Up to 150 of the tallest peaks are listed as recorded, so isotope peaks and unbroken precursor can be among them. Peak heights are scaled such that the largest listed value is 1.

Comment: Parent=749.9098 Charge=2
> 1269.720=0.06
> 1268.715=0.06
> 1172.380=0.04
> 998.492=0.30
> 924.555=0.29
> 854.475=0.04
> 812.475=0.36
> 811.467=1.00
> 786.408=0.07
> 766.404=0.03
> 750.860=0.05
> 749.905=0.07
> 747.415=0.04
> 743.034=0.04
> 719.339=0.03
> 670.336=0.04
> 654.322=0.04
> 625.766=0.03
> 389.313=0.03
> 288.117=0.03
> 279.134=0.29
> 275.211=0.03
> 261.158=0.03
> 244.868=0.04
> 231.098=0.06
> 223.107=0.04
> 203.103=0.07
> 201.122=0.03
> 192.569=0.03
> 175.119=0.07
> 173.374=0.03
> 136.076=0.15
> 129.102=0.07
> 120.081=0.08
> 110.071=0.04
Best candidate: TEGSSLLPSELPLR, probability 0.90
Intensity explained: 58%; Cleavages seen: 5 of 13; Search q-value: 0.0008; Protein match: Macrophage colony-stimulating factor 1 (Csf1, P07141); Neutral mass: 1497.805 Da; Order taken from the database: T1-E2, S4-L6, P8-L13
Annotation: 175.119 y1 | 201.122 internal SL | 203.103 a2 | 231.098 b2 | 288.117 b3 | 670.336 b7-H2O | 749.905 parent 2+ | 811.467 y7 | 812.475 y7 isotope | 924.555 y8 | 1268.715 y12 | 1269.720 y12 isotope

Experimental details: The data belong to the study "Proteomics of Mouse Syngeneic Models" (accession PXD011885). Taxonomy: Mus musculus. The protein sample was treated with trypsin for digestion. Mass spectrometer Q Exactive, fragmentation HCD.